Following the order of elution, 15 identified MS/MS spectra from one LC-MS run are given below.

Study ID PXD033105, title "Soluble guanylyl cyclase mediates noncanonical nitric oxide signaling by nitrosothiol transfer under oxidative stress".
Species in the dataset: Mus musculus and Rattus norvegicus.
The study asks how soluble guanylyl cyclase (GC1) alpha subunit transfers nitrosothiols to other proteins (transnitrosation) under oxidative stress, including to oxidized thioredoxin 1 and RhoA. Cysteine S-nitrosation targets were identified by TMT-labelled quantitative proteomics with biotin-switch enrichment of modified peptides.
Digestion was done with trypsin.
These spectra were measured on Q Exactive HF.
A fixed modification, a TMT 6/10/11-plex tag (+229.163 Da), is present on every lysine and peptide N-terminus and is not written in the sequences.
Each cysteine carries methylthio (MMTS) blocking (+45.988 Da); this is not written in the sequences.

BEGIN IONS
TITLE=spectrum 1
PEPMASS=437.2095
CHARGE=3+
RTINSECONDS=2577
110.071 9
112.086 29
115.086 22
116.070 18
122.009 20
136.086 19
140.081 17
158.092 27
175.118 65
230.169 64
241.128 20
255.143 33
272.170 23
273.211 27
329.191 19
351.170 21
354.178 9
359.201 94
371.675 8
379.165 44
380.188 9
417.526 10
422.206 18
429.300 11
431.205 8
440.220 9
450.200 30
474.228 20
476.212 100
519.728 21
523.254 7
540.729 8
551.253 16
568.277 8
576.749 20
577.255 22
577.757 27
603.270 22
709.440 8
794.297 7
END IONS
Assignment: CATREDSPR (prob. 99%)
Marked peaks: imm. R-NH3 = 112.086, y1-NH3+ = 158.092, y1+ = 175.118, cleaved tag = 230.169, y2-NH3+ = 255.143, y2+ = 272.170, int(ATR) = 329.191, a1+ = 351.170, b4++ = 354.178, y3+ = 359.201, y6-NH3++ = 371.675, b1+ = 379.165, y6++ = 380.188, a2+ = 422.206, precursor-H2O+++ = 431.205, b2+ = 450.200, y4+ = 474.228, b6++ = 476.212, b7++ = 519.728, a3+ = 523.254, b3+ = 551.253, y5+ = 603.270

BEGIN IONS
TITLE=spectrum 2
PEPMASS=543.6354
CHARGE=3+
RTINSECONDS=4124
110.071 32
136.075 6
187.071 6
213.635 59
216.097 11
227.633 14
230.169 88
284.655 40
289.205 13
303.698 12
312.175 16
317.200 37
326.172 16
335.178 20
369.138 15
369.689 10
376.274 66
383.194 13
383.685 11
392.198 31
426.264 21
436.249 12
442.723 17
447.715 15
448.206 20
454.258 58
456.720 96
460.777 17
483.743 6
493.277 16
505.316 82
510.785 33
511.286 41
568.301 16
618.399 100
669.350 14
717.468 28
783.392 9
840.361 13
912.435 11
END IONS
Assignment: SHNTNEVLEK (prob. 99%)
Marked peaks: imm. H = 110.071, int(NT) = 216.097, b2++ = 227.633, cleaved tag = 230.169, b3++ = 284.655, a1+ = 289.205, b1+ = 317.200, b4-H2O++ = 326.172, b4++ = 335.178, y1+ = 376.274, b5-H2O++ = 383.194, b5-NH3++ = 383.685, b5++ = 392.198, a2+ = 426.264, b2-H2O+ = 436.249, b6-H2O++ = 447.715, b6-NH3++ = 448.206, b2+ = 454.258, b6++ = 456.720, y2+ = 505.316, b3+ = 568.301, y3+ = 618.399, b4+ = 669.350, y4+ = 717.468, b5+ = 783.392, b6+ = 912.435

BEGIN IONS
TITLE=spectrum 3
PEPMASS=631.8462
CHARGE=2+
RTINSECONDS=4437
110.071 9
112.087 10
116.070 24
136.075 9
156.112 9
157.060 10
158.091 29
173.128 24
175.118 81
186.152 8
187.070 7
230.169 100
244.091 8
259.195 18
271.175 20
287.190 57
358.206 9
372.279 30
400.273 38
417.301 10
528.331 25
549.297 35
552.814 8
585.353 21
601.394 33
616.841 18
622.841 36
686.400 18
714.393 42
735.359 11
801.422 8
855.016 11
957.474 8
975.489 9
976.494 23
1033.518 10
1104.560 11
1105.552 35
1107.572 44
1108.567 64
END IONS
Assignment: GLQGESSSLR (prob. 99%)
Marked peaks: imm. R-NH3 = 112.087, y1-NH3+ = 158.091, y1+ = 175.118, int(GE) = 187.070, cleaved tag = 230.169, a1+ = 259.195, y2-NH3+ = 271.175, b1+ = 287.190, y3-NH3+ = 358.206, a2+ = 372.279, b2+ = 400.273, b3+ = 528.331, y5+ = 549.297, b4+ = 585.353, precursor-H2O++ = 622.841, a5+ = 686.400, b5+ = 714.393, y7+ = 735.359, b6+ = 801.422, b8-H2O+ = 957.474, b8+ = 975.489, y9+ = 976.494

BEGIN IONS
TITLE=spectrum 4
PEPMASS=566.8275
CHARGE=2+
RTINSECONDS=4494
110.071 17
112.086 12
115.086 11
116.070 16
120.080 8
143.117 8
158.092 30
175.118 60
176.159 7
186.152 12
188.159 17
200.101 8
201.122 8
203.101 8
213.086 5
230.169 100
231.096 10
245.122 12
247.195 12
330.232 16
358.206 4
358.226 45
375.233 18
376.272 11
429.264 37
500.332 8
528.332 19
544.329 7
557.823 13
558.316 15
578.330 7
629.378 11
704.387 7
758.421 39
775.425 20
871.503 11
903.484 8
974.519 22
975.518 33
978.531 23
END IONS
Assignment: QAVTELSR (prob. 99%)
Marked peaks: imm. R-NH3 = 112.086, y1-NH3+ = 158.092, y1+ = 175.118, int(VT) = 201.122, int(TE-CO) = 203.101, int(TE-H2O) = 213.086, cleaved tag = 230.169, int(TE) = 231.096, y2-NH3+ = 245.122, a1+ = 330.232, y3-NH3+ = 358.206, b1+ = 358.226, y3+ = 375.233, b2+ = 429.264, a3+ = 500.332, b3+ = 528.332, precursor-H2O++ = 557.823, precursor-NH3++ = 558.316, b4+ = 629.378, y6+ = 704.387, b5+ = 758.421, y7+ = 775.425, b6+ = 871.503

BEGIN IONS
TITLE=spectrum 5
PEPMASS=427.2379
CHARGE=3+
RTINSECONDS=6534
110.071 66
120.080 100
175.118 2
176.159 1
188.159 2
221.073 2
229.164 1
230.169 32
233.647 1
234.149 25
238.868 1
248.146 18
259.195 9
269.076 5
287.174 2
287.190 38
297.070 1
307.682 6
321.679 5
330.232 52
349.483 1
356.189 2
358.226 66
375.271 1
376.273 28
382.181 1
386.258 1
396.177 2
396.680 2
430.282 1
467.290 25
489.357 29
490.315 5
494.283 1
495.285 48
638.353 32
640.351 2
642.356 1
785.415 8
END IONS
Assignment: GAHFCLK (prob. 99%)
Marked peaks: imm. H = 110.071, imm. F = 120.080, cleaved tag = 230.169, b3++ = 248.146, a1+ = 259.195, int(FC-CO) = 269.076, b1+ = 287.190, int(FC) = 297.070, b4++ = 321.679, a2+ = 330.232, b2+ = 358.226, y1+ = 376.273, b5++ = 396.177, a3+ = 467.290, y2+ = 489.357, b3+ = 495.285, y3+ = 638.353, precursor++ = 640.351, b4+ = 642.356, y4+ = 785.415

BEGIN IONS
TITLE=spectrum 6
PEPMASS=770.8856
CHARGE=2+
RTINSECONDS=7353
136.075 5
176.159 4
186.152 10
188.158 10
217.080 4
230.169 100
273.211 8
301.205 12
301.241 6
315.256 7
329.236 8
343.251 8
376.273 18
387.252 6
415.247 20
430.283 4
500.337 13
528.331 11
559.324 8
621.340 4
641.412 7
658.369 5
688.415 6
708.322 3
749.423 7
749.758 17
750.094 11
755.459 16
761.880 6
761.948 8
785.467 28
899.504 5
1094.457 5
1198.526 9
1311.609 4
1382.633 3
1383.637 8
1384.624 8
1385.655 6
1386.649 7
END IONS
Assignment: LSECEEQAK (prob. 99%)
Marked peaks: cleaved tag = 230.169, a1+ = 315.256, b1+ = 343.251, y1+ = 376.273, b2+ = 430.283, b3+ = 559.324, b4+ = 708.322, precursor-H2O++ = 761.880, b7+ = 1094.457, y8+ = 1198.526

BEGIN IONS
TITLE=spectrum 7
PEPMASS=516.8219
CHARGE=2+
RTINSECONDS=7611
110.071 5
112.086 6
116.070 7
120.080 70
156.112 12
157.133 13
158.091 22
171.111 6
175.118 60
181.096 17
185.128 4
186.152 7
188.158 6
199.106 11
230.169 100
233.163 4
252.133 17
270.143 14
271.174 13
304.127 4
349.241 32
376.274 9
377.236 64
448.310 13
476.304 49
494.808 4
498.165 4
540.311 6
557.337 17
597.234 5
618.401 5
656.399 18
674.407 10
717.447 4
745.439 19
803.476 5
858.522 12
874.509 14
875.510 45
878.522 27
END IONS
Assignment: FVPTALR (prob. 95%)
Marked peaks: imm. R-NH3 = 112.086, imm. F = 120.080, int(AL-CO) = 157.133, y1-NH3+ = 158.091, int(PT-CO) = 171.111, y1+ = 175.118, int(PT-H2O) = 181.096, int(AL) = 185.128, int(PT) = 199.106, cleaved tag = 230.169, int(PTA-H2O) = 252.133, int(PTA) = 270.143, y2-NH3+ = 271.174, a1+ = 349.241, b1+ = 377.236, a2+ = 448.310, b2+ = 476.304, y5-NH3+ = 540.311, y5+ = 557.337, y6+ = 656.399, b4+ = 674.407, a5+ = 717.447, b5+ = 745.439, b6+ = 858.522

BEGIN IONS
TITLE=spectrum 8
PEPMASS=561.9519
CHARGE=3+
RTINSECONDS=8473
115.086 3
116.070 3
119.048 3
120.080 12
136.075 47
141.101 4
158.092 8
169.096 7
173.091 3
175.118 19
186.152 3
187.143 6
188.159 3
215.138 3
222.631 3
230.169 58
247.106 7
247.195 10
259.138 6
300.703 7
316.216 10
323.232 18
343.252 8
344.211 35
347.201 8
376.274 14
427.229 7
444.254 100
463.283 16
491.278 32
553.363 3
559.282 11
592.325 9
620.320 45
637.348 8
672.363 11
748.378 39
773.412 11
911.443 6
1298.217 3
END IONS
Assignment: NFEQYTLDPATR (prob. 99%)
Marked peaks: imm. F = 120.080, imm. Y = 136.075, int(PA-CO) = 141.101, y1-NH3+ = 158.092, int(PA) = 169.096, int(AT) = 173.091, y1+ = 175.118, int(TL-CO) = 187.143, int(TL) = 215.138, y4++ = 222.631, cleaved tag = 230.169, y2-NH3+ = 259.138, a1+ = 316.216, b1+ = 344.211, y3+ = 347.201, y4-NH3+ = 427.229, y4+ = 444.254, a2+ = 463.283, b2+ = 491.278, y5+ = 559.282, a3+ = 592.325, b3+ = 620.320, y6+ = 672.363, b4+ = 748.378, y7+ = 773.412, b5+ = 911.443

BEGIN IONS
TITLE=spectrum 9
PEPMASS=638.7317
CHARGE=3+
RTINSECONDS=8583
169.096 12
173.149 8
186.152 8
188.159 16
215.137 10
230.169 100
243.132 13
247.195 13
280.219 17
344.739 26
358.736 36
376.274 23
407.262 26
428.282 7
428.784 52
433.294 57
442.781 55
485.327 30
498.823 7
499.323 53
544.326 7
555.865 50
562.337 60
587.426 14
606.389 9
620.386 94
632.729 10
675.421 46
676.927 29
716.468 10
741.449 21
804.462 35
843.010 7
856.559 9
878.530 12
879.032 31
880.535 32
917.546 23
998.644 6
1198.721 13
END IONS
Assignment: KEPALLELEGK (prob. 99%)
Marked peaks: int(PA) = 169.096, int(LE-CO) = 215.137, cleaved tag = 230.169, int(LE) = 243.132, b2++ = 358.736, y1+ = 376.274, b3++ = 407.262, y2+ = 433.294, b4++ = 442.781, b5++ = 499.323, y3-H2O+ = 544.326, b6++ = 555.865, y3+ = 562.337, b1+ = 587.426, b7++ = 620.386, precursor-H2O+++ = 632.729, y4+ = 675.421, b8++ = 676.927, b2+ = 716.468, b9++ = 741.449, y5+ = 804.462, y6+ = 917.546, y9+ = 1198.721

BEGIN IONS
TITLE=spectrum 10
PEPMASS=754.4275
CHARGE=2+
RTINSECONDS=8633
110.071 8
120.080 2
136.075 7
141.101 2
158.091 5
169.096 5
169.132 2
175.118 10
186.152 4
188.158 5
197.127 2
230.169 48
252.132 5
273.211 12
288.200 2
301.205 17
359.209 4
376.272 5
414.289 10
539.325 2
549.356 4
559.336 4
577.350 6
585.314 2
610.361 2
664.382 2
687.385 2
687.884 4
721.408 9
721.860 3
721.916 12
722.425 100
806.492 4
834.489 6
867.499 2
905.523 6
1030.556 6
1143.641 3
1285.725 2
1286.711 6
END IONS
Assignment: ALYSGIAPAM(+15.99)LR (prob. 99%)
Marked peaks: imm. Y = 136.075, y1-NH3+ = 158.091, y1+ = 175.118, cleaved tag = 230.169, a1+ = 273.211, y2+ = 288.200, b1+ = 301.205, b2+ = 414.289, y5-CH4SO+ = 539.325, a3+ = 549.356, b3-H2O+ = 559.336, b3+ = 577.350, y6-CH4SO+ = 610.361, b4+ = 664.382, b5+ = 721.408, precursor-CH4SO++ = 722.425, a6+ = 806.492, b6+ = 834.489, y9-CH4SO+ = 867.499, b7+ = 905.523, y10-CH4SO+ = 1030.556, y11-CH4SO+ = 1143.641

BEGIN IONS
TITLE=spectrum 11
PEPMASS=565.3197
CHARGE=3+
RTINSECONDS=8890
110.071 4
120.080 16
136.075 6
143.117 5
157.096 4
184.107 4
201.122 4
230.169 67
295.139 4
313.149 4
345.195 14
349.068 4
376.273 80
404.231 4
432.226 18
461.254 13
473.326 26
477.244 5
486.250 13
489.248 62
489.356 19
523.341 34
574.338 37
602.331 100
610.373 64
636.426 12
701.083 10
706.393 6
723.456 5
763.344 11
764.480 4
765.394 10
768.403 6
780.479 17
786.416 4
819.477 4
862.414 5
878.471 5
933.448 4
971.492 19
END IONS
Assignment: DSGLPSQGLSFK (prob. 99%)
Marked peaks: imm. F = 120.080, int(LS) = 201.122, cleaved tag = 230.169, int(PSQ-H2O) = 295.139, int(PSQ) = 313.149, b1+ = 345.195, y1+ = 376.273, a2+ = 404.231, b2+ = 432.226, a3+ = 461.254, b3+ = 489.248, y2+ = 523.341, a4+ = 574.338, b4+ = 602.331, y3+ = 610.373, y4+ = 723.456, b6-H2O+ = 768.403, y5+ = 780.479, b6+ = 786.416, b8+ = 971.492

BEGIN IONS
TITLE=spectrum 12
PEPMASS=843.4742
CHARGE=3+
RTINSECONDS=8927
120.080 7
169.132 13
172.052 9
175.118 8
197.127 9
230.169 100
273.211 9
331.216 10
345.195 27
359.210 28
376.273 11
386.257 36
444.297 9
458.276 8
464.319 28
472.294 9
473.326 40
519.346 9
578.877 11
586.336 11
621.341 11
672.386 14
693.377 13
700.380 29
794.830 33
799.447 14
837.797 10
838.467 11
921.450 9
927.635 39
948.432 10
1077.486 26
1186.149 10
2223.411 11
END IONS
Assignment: ELNNVCEPVVTQPKPK (prob. 99%)
Marked peaks: int(PV-CO) = 169.132, int(PV) = 197.127, cleaved tag = 230.169, a1+ = 331.216, b1+ = 359.210, y1+ = 376.273, a2+ = 444.297, y4++ = 464.319, b2+ = 472.294, y2+ = 473.326, y6++ = 578.877, b3+ = 586.336, a4+ = 672.386, b4+ = 700.380, b5+ = 799.447, precursor-NH3+++ = 837.797, y4+ = 927.635, b6+ = 948.432, b7+ = 1077.486

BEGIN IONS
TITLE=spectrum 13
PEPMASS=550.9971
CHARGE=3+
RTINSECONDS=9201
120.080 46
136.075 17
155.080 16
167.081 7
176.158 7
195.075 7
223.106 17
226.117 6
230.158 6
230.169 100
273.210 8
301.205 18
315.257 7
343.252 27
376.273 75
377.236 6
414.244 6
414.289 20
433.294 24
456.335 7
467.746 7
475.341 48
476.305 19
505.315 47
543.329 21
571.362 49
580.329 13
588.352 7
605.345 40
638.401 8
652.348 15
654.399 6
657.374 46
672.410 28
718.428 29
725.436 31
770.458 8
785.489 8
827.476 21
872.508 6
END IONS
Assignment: AIENLGVSYVK (prob. 99%)
Marked peaks: imm. Y = 136.075, cleaved tag = 230.169, a1+ = 273.210, b1+ = 301.205, y1+ = 376.273, b2+ = 414.289, y2+ = 475.341, b3+ = 543.329, y3+ = 638.401, b4+ = 657.374, y4+ = 725.436, b5+ = 770.458, b6+ = 827.476

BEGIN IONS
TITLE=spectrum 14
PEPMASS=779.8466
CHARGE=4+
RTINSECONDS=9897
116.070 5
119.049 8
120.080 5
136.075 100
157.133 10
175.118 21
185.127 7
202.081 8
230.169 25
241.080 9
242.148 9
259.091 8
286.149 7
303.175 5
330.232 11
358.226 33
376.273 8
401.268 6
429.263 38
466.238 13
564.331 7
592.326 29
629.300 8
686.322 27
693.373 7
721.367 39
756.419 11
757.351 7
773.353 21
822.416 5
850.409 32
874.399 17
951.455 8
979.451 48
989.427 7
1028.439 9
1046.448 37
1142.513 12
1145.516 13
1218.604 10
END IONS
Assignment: QAYEEEYGSNLEDDVVGDTSGYYQR (prob. 99%)
Marked peaks: imm. Y = 136.075, y1+ = 175.118, int(SN) = 202.081, cleaved tag = 230.169, int(EE-H2O) = 241.080, int(EE) = 259.091, y2-NH3+ = 286.149, y2+ = 303.175, a1+ = 330.232, b1+ = 358.226, a2+ = 401.268, b2+ = 429.263, y3+ = 466.238, a3+ = 564.331, b3+ = 592.326, y4+ = 629.300, y5+ = 686.322, a4+ = 693.373, b4+ = 721.367, y6+ = 773.353, a5+ = 822.416, b5+ = 850.409, y7+ = 874.399, a6+ = 951.455, b6+ = 979.451, y8+ = 989.427, y9-H2O+ = 1028.439, y9+ = 1046.448, b7+ = 1142.513, y10+ = 1145.516

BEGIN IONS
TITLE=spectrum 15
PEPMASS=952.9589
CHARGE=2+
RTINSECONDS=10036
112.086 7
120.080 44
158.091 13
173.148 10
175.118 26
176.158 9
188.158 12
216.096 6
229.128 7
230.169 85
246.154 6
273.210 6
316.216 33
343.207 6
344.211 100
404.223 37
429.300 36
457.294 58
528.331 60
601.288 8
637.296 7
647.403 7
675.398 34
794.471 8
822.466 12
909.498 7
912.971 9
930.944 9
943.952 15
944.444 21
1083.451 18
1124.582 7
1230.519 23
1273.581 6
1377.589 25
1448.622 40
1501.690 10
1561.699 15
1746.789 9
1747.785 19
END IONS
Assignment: NIAFFSTNCVEGTAR (prob. 99%)
Marked peaks: imm. R-NH3 = 112.086, imm. F = 120.080, y1-NH3+ = 158.091, y1+ = 175.118, int(TN) = 216.096, y2-NH3+ = 229.128, cleaved tag = 230.169, y2+ = 246.154, a1+ = 316.216, b1+ = 344.211, y4+ = 404.223, a2+ = 429.300, b2+ = 457.294, b3+ = 528.331, a4+ = 647.403, b4+ = 675.398, a5+ = 794.471, b5+ = 822.466, b6+ = 909.498, precursor-H2O++ = 943.952, precursor-NH3++ = 944.444, y10+ = 1083.451, b8+ = 1124.582, y11+ = 1230.519, b9+ = 1273.581, y12+ = 1377.589, y13+ = 1448.622, b11+ = 1501.690, y14+ = 1561.699